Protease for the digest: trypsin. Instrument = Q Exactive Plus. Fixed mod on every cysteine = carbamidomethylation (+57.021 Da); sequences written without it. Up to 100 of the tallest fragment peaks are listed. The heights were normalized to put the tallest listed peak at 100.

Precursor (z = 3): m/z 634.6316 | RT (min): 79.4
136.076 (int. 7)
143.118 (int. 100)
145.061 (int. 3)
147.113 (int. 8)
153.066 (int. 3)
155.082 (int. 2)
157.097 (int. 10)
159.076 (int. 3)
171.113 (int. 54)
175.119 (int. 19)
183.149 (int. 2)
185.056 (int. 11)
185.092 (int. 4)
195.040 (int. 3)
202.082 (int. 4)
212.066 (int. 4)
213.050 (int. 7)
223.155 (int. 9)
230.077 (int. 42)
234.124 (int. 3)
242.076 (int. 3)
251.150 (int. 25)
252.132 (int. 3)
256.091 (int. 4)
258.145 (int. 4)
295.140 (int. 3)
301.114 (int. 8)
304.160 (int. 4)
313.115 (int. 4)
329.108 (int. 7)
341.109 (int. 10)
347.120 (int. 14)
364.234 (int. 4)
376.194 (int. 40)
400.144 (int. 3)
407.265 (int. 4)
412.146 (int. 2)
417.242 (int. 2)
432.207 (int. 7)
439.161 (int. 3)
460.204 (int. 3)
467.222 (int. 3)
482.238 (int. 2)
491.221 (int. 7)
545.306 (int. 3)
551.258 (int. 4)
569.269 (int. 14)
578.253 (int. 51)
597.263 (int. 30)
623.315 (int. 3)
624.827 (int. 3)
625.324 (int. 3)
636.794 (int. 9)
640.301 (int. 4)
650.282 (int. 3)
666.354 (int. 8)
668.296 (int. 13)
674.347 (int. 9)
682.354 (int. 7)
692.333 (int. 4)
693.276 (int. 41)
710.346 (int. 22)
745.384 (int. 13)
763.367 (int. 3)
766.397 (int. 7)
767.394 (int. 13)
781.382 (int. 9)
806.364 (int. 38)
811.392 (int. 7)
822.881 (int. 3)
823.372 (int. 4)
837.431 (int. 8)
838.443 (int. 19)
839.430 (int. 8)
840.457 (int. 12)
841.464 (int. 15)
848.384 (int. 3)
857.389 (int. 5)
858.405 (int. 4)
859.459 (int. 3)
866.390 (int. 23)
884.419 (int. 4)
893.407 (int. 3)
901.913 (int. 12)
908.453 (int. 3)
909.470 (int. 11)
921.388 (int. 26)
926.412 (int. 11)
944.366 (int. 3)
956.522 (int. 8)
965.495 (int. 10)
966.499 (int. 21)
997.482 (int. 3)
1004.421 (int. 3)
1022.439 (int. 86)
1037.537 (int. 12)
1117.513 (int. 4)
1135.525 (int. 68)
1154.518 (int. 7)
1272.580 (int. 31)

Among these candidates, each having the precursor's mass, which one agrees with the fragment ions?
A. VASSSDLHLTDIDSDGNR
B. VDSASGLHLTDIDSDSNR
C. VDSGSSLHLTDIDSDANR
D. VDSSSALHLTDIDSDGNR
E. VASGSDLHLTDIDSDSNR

E, i.e. VASGSDLHLTDIDSDSNR.

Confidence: very strong
Fragment annotation:
143.118 a2
145.061 internal SG
159.076 internal AS
171.113 b2
175.119 y1
202.082 internal SN
223.155 internal LH-CO
251.150 internal LH
258.145 b3
347.120 internal SGSD
364.234 internal LHL
376.194 y3
467.222 internal HLTD
491.221 y4
578.253 y5
636.794 y11^2+
693.276 y6
806.364 y7
822.881 y15^2+
857.389 y16-H2O^2+
866.390 y16^2+
893.407 y17-NH3^2+
901.913 y17^2+
921.388 y8
1004.421 y9-H2O
1022.439 y9
1117.513 y10-H2O
1135.525 y10
1272.580 y11